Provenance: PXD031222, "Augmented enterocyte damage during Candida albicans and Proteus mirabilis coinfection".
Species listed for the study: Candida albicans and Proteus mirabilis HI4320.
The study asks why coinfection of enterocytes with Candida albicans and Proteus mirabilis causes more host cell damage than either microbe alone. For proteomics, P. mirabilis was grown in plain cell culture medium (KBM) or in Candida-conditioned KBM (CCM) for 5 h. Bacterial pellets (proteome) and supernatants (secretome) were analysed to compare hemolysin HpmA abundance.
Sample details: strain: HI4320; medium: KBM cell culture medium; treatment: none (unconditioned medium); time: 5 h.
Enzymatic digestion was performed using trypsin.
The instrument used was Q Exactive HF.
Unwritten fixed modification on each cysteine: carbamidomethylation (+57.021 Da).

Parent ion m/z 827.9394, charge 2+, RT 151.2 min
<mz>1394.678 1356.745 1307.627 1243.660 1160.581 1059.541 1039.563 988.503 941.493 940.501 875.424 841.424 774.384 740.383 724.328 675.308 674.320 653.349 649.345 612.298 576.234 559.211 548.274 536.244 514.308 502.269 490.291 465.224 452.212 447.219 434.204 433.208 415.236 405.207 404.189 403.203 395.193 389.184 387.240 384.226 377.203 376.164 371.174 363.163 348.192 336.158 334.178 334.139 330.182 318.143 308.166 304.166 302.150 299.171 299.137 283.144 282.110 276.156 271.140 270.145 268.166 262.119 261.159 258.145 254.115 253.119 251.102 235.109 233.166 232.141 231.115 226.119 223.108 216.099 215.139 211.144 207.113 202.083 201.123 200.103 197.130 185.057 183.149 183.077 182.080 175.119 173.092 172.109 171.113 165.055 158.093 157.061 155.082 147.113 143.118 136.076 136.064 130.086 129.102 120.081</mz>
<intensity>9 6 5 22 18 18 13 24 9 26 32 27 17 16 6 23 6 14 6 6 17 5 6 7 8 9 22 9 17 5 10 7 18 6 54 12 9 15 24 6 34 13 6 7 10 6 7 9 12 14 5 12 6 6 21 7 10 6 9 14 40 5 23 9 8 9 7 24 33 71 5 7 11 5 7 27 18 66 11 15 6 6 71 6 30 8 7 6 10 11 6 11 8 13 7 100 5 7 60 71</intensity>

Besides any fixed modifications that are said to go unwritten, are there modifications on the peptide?
No, nothing to report.

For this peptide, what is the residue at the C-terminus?
Lysine (K).

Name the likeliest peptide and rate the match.
SNPLGFVVTSYLTEK 99%

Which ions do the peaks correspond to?
mz,ion
120.08,imm. F
129.10,y1-H2O
130.09,y1-NH3
136.08,imm. Y
147.11,y1
185.06,b2-NH3
202.08,b2
258.15,y2-H2O
268.17,internal PLG
271.14,a3
276.16,y2
282.11,b3-NH3
299.14,b3
304.17,internal GFV
377.20,y3
395.19,b4-NH3
415.24,internal PLGF
452.21,b5-NH3
490.29,y4
653.35,y5
740.38,y6
841.42,y7
940.50,y8
1039.56,y9
1243.66,y11
1356.75,y12

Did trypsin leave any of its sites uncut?
No site was missed.

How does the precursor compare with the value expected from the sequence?
Against the calculated m/z of 827.9380, the error is +1.7 ppm.

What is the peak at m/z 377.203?
The ion at m/z 377.203 is y3, corresponding to the last 3 residues (TEK), charge 1+.